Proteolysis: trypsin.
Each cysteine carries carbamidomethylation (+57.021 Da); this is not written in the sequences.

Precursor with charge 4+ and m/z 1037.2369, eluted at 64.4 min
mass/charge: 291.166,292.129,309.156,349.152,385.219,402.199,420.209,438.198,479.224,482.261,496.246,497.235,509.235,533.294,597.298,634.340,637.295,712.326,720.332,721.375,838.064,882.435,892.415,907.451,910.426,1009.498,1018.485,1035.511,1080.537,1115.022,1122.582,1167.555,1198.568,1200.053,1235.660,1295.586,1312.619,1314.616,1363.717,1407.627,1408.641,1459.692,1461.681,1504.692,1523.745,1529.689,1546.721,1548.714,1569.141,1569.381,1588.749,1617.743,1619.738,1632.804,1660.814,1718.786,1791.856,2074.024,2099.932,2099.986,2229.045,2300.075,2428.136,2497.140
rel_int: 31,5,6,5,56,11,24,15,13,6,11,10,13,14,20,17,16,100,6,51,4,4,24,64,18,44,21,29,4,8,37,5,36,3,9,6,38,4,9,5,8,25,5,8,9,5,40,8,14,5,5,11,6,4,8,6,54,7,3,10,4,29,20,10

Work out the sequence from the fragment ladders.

Precursor: m/z 1037.2369; charge: 4+; neutral mass: 4144.918 Da.

y fragments, read from the C-terminus, starting with one water and one proton (19.018):
y? 291.166: +272.148 = residues left unassigned
y? 420.209: +129.043 = E
y? 533.294: +113.085 = L/I
y? 634.340: +101.046 = T
y? 721.375: +87.035 = S
y? 907.451: +186.076 = W
y? 1035.511: +128.060 = Q
y? 1198.568: +163.057 = Y
y? 1312.619: +114.051 = N
y? 1459.692: +147.073 = F
y? 1546.721: +87.029 = S
y? 1617.743: +71.022 = A
y? 1718.786: +101.043 = T
What is left from the last y ion to MH+: 2427.14 = residues left unassigned

Series: b; read from: N-terminus; start: a proton (1.007):
b? 385.219: +384.212 = residues left unassigned
b? 597.298: +212.079 = a gap that may be D + P (this step gives no order)
b? 712.326: +115.028 = D
b? 910.426: +198.100 = a gap that may be P + T (this step gives no order)
b? 1009.498: +99.072 = V
b? 1122.582: +113.084 = L/I
b? 1235.660: +113.078 = L/I
b? 1363.717: +128.057 = Q
b? 1523.745: +160.028 = C(+57.02)
b? 1660.814: +137.069 = H
b? 1791.856: +131.042 = M
b? 2099.986: +308.130 = residues left unassigned
b? 2229.045: +129.059 = E
b? 2300.075: +71.030 = A
b? 2428.136: +128.061 = Q

What the steps support is [384.212 Da][212.079 Da]D[198.100 Da]VLLQCHM[308.130 Da]EAQTASFNYQWSTLE[272.148 Da]; they leave the rest open. L is written for L/I.

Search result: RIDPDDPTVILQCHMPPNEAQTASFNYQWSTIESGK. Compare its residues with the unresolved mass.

384.212 = RID (calculated 384.212)
212.079 = PD (calculated 212.080)
198.100 = PT (calculated 198.100)
308.130 = PPN (calculated 308.148)
272.148 = SGK (calculated 272.148)
Whole peptide: calculated 4144.926 Da, measured 4144.918.

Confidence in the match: very high, 99%
Fragment annotation:
291.166: y3
420.209: y4
533.294: y5
634.340: y6
721.375: y7
907.451: y8
1035.511: y9
1198.568: y10
1312.619: y11
1459.692: y12
1546.721: y13
1617.743: y14
1718.786: y15
385.219: b3
597.298: b5
712.326: b6
910.426: b8
1009.498: b9
1122.582: b10
1235.660: b11
1363.717: b12
1523.745: b13
1660.814: b14
1791.856: b15
2099.986: b18
2229.045: b19
1115.022: b19^2
2300.075: b20
2428.136: b21
402.199: y4-H2O
309.156: y6-NH3^2
1018.485: y9-NH3
1295.586: y11-NH3
1529.689: y13-NH3
892.415: b8-H2O
496.246: b9-H2O^2
1408.641: b25-H2O^2
882.435: a8
292.129: int YQ
349.152: int SFN
438.198: int PPNE
509.235: int PPNEA
637.295: int PPNEAQ
Further peaks fit a co-eluting peptide: QIGNTVTPTVTFTMDGDKMTM(+15.99)LTESTFK/3 at m/z 1037.49, with y4 482.261, y13 1504.692, y14 1619.738, y18 2099.932